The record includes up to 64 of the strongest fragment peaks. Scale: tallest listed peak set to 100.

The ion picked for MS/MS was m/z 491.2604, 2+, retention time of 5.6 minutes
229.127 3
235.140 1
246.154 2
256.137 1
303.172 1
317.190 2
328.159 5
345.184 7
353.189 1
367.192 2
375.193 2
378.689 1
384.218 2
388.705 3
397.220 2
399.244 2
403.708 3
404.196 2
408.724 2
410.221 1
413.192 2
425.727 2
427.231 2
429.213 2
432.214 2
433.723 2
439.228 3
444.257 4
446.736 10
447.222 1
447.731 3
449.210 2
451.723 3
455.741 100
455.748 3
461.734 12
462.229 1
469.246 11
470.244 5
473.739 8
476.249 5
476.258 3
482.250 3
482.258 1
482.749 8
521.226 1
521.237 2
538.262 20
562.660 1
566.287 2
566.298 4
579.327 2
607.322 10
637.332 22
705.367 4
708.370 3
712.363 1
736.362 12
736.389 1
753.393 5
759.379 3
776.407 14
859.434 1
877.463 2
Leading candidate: STRVYERA
Match confidence: 0.99
Modified residues: none
Calculated mass: 980.5039 Da
Error: +2.3 ppm
Share of listed intensity explained: 40%
Cleavages seen: 6 of 7
Neutral mass: 980.506 Da
Annotated peaks:
y2 246.15
y3 375.19
y4 538.26
y5 637.33
y6^2 397.22
b3 345.18
b4 444.26
b5 607.32
b6 736.36
b7^2 446.74
y2-NH3 229.13
y4-NH3 521.24
y6-NH3 776.41
y6-NH3^2 388.71
y7-NH3 877.46
y7-NH3^2 439.23
b3-NH3 328.16
b4-NH3 427.23
a3 317.19
a5 579.33
a6 708.37
precursor-H2O^2 482.25
precursor-NH3^2 482.75

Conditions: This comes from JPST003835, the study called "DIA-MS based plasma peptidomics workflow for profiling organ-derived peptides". The specimen is from Mus musculus. Experimental condition: material: kidney; extract: endogenous peptide extract. The analysis was done without digesting the sample with a protease. Instrument = timsTOF HT.